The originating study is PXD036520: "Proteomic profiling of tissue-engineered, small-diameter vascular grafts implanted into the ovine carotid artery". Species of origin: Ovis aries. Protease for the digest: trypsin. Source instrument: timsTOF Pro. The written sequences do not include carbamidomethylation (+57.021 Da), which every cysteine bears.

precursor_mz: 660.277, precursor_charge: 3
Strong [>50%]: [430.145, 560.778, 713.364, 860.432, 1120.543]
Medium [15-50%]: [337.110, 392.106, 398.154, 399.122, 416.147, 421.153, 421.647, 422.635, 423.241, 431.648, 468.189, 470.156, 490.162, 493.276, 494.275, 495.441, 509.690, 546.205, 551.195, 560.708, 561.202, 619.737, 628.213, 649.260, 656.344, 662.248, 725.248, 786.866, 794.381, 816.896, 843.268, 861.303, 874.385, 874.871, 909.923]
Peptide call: CACSNHEPYFGYAGAFK
Assignment confidence: probable
Molecular formula: C88H119N23O26S2 | Theoretical neutral mass: 1977.8138 Da | Precursor neutral mass: 1977.809 Da | Residues the ladder does not order: C1-A2, S4-E7, P8-Y9, A13-K17
Fragment annotation: 392.106: b3, 430.145: b7²⁺, 470.156: b8-NH3²⁺, 493.276: y5, 551.195: b9-H2O²⁺, 560.778: y10²⁺, 656.344: y6, 662.248: b11²⁺, 713.364: y7, 860.432: y8, 874.385: y15²⁺, 1120.543: y10